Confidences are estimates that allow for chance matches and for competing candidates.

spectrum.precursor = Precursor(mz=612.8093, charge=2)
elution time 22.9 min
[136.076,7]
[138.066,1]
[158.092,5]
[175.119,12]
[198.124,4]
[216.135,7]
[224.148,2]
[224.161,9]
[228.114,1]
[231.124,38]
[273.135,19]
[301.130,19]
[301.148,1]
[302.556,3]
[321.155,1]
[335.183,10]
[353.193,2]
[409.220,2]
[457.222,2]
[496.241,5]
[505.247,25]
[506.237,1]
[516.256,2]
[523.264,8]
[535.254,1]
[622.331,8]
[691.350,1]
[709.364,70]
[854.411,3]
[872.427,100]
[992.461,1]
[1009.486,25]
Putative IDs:
1) SKHYSVNAYR 99%
Modifications: none; Chemical formula: C54H81N17O16; Matched intensity: 85%; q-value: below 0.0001; Protein's organism: Cajanus cajan
Ions assigned:
[136.076,7] [immonium Y]
[138.066,1] [?]
[158.092,5] [y1-NH3+]
[175.119,12] [y1+]
[198.124,4] [b2-H2O+]
[216.135,7] [b2+]
[224.148,2] [?]
[224.161,9] [?]
[228.114,1] [?]
[231.124,38] [?]
[273.135,19] [internal HY-CO]
[301.130,19] [internal HY]
[301.148,1] [?]
[302.556,3] [?]
[321.155,1] [y2-NH3+]
[335.183,10] [b3-H2O+]
[353.193,2] [b3+]
[409.220,2] [y3+]
[457.222,2] [?]
[496.241,5] [y8-H2O++]
[505.247,25] [y8++]
[506.237,1] [y4-NH3+]
[516.256,2] [b4+]
[523.264,8] [y4+]
[535.254,1] [?]
[622.331,8] [y5+]
[691.350,1] [y6-H2O+]
[709.364,70] [y6+]
[854.411,3] [y7-H2O+]
[872.427,100] [y7+]
[992.461,1] [y8-NH3+]
[1009.486,25] [y8+]

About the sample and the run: Organism of origin: Cajanus cajan. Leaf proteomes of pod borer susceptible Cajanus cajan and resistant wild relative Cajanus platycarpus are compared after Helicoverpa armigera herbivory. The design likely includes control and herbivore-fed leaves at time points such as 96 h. Sample details: material: leaf. Proteolytic enzyme: trypsin. Acquisition instrument: Q Exactive HF.